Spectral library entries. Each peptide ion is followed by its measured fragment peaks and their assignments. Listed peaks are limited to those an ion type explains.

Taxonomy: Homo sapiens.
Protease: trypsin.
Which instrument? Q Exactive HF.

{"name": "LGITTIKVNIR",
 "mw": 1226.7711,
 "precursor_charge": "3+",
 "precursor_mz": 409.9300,
 "mzs": [143.1176, 171.1126, 175.1194, 315.2084, 422.2738, 472.7952, 501.3110, 557.8516, 629.4055, 742.4911, 843.5374, 944.5824],
 "intensities": [87, 38, 15, 11, 11, 42, 44, 15, 100, 39, 18, 32],
 "annotation": ["a2", "b2", "y1", "y5^2+", "y7^2+", "y8^2+", "y4", "y10^2+", "y5", "y6", "y7", "y8"]}
Est. probability: 99%